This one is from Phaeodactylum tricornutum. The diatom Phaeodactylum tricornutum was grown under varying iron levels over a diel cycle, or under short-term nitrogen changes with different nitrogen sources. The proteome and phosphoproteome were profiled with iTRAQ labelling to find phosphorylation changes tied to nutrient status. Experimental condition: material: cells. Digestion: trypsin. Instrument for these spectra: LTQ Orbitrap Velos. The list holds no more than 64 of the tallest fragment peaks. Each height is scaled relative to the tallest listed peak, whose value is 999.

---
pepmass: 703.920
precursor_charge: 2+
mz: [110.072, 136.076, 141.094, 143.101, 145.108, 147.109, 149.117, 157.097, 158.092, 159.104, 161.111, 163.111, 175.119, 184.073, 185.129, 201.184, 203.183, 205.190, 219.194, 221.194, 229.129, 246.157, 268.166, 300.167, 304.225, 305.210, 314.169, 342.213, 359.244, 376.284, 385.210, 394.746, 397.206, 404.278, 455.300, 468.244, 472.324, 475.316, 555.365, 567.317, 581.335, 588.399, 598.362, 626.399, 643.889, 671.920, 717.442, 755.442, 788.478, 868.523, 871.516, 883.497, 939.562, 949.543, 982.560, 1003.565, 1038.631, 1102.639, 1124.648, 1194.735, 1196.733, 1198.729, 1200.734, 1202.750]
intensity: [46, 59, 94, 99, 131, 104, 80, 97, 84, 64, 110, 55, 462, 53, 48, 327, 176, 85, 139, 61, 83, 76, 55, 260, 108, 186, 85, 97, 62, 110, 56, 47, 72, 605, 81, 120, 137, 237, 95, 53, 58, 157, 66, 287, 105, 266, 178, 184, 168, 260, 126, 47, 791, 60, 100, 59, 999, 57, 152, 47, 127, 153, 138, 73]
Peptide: (itraq8)-VALEAM(ox)ILAR
Conf.: 99%
Molecular formula: C55[13C]7H111N16[15N]O17S
Intensity explained: 50%
Backbone bonds with an ion: 9 of 9
Protein: Ribulose bisphosphate carboxylase large chain (rbcL, Q9TK52)
Organism: Phaeodactylum tricornutum
Precursor neutral mass: 1405.825 Da
Order not fixed by the main ion series: none
Peak labels: 158.092: y1-NH3 | 175.119: y1 | 229.129: y2-NH3 | 246.157: y2 | 305.210: intact tag | 314.169: internal ALE | 342.213: y3-NH3 | 359.244: y3 | 376.284: a1 | 385.210: internal ALEA | 404.278: b1 | 455.300: y4-NH3 | 472.324: y4 | 475.316: b2 | 588.399: b3 | 626.399: y6-CH4SO | 671.920: p-CH4SO²⁺ | 717.442: b4 | 755.442: y7-CH4SO | 788.478: b5 | 868.523: y8-CH4SO | 871.516: b6-CH4SO | 939.562: y9-CH4SO | 1003.565: y9